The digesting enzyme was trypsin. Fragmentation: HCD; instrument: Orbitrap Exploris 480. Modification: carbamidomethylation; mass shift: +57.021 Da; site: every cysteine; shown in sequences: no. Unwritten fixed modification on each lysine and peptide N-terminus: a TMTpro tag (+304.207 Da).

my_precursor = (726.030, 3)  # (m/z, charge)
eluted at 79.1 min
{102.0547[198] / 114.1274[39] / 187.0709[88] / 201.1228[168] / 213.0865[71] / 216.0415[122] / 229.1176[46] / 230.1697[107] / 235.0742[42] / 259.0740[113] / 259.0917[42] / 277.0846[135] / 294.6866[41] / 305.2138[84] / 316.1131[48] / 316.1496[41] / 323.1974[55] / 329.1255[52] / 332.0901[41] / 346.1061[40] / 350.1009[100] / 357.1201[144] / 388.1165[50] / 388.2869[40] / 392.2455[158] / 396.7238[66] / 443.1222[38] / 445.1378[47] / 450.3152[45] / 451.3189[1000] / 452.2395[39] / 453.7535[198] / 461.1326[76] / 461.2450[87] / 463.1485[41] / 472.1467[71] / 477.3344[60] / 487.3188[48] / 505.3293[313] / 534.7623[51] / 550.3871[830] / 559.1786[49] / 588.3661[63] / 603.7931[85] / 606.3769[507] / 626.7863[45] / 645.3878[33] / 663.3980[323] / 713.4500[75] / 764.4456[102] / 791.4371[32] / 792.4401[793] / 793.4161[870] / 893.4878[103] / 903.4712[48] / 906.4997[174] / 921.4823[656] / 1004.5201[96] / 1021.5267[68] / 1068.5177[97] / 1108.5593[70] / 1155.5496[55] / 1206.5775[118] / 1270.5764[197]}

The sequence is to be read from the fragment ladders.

For the precursor at m/z 726.030 in charge state 3+, the neutral mass is 2175.068 Da.

y series from the C-terminal end, starting value H2O + H+ (19.018):
y1 451.3189: +432.3011 = K(+304.21)
y2 550.3871: +99.0682 = V
y3 793.4161: +243.0290 = Y(+79.97)
y4 906.4997: +113.0836 = L/I
y5 1021.5267: +115.0270 = D
y6 1108.5593: +87.0326 = S
The last y ion falls 1067.52 short of MH+, which corresponds to residues left unassigned

Take a proton (1.007) as the start and read the b series from the N-terminus:
b1 392.2455: +391.2382 = S with the terminal +304.21
b2 505.3293: +113.0838 = L/I
b3 606.3769: +101.0476 = T
b4 663.3980: +57.0211 = G
b5 792.4401: +129.0421 = E
b6 921.4823: +129.0422 = E
b7 1068.5177: +147.0354 = M(+15.99)
b8 1155.5496: +87.0319 = S
b9 1270.5764: +115.0268 = D

With a calculated mass of 2175.067 Da, SITGEEM[Oxidation]SDIY[Phospho]VK is the matched peptide. The masses do not tell L from I, so that choice is not read from the ladders.

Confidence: 99%
Fragment annotation:
451.3189	y1
550.3871	y2
793.4161	y3
906.4997	y4
453.7535	y4++
1021.5267	y5
1108.5593	y6
392.2455	b1
505.3293	b2
606.3769	b3
663.3980	b4
792.4401	b5
921.4823	b6
1068.5177	b7
1155.5496	b8
1270.5764	b9
487.3188	b2-H2O
588.3661	b3-H2O
645.3878	b4-H2O
903.4712	b6-H2O
1004.5201	b7-CH4SO
1206.5775	b9-CH4SO
477.3344	a2
764.4456	a5
893.4878	a6
187.0709	internal GE
201.1228	internal DI-CO
229.1176	internal DI
235.0742	internal M[Oxidation]S
259.0740	internal EM[Oxidation]-H2O
259.0917	internal EE
277.0846	internal EM[Oxidation]
316.1131	internal GEE
316.1496	internal SDI
329.1255	internal IY[Phospho]-CO
332.0901	internal M[Oxidation]SD-H2O
350.1009	internal M[Oxidation]SD
357.1201	internal IY[Phospho]
463.1485	internal GEEM[Oxidation]
472.1467	internal DIY[Phospho]
559.1786	internal SDIY[Phospho]
102.0547	imm(E)
216.0415	imm(Y(ph))
305.2138	cleaved tag